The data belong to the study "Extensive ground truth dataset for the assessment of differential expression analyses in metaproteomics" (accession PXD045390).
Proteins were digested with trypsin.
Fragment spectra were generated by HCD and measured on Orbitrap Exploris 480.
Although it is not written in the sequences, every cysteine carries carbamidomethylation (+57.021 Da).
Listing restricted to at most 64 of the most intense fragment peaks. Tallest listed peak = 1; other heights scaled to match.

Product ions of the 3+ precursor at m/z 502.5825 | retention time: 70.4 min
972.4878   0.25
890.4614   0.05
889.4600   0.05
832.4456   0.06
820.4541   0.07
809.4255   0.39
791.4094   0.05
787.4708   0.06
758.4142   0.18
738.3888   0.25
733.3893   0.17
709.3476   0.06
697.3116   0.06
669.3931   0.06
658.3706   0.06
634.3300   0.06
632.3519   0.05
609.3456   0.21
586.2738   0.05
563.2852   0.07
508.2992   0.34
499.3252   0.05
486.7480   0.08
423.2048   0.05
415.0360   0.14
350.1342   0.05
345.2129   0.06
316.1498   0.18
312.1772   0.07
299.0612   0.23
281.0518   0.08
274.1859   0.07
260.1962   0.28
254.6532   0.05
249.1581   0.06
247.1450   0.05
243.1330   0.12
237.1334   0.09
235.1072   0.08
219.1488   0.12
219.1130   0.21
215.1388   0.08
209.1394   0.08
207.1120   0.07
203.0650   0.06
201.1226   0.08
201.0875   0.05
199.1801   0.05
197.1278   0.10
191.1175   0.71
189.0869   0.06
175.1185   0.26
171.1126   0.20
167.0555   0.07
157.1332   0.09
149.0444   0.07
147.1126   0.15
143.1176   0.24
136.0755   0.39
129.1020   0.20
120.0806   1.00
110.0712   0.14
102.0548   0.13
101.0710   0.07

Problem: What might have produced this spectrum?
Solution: AFSDIYAETPVHR 99%

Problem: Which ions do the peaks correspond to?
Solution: immonium E 102.0548, immonium H 110.0712, immonium F 120.0806, immonium Y 136.0755, y1 175.1185, a2 191.1175, internal PV 197.1278, internal AE 201.0875, internal SD 203.0650, internal FS-CO 207.1120, internal VH-CO 209.1394, b2 219.1130, internal FS 235.1072, internal VH 237.1334, y4 2+ 254.6532, y2 312.1772, internal SDI 316.1498, internal FSD 350.1342, y8 2+ 486.7480, y4 508.2992, y5 609.3456, b6 697.3116, y6 738.3888, y7-H2O 791.4094, y7 809.4255, y8 972.4878

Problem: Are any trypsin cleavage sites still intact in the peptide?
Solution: No missed cleavages.